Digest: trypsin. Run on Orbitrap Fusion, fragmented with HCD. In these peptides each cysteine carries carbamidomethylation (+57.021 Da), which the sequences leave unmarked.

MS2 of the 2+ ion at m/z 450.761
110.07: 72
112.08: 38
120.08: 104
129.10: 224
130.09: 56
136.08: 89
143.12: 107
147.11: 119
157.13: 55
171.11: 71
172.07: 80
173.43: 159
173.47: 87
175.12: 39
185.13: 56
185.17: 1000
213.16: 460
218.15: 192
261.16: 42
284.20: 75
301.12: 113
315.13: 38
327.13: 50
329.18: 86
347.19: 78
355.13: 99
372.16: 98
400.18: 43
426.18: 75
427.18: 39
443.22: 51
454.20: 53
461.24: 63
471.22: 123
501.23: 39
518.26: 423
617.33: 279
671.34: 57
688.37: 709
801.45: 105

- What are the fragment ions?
  147.11 -> y1 | 218.15 -> y2 | 347.19 -> y3 | 461.24 -> y4 | 518.26 -> y5 | 617.33 -> y6 | 688.37 -> y7 | 801.45 -> y8 | 213.16 -> b2 | 284.20 -> b3 | 129.10 -> y1-H2O | 130.09 -> y1-NH3 | 329.18 -> y3-H2O | 501.23 -> y5-NH3 | 671.34 -> y7-NH3 | 185.17 -> a2 | 143.12 -> internal-AV-CO | 157.13 -> internal-LA-CO | 171.11 -> internal-AV | 172.07 -> internal-GN | 185.13 -> internal-LA | 301.12 -> internal-GNE | 315.13 -> internal-NEA | 372.16 -> internal-GNEA

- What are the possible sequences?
  VLAVGNEAK
Conf.: 0.99

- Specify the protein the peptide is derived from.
  Cell shape-determining protein MreB (ppx2, D5RB70), residues 48 to 56.

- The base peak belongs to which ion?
  What appears at m/z 185.17 is a2, namely the first 2 residues (VL), charge 1+, minus CO.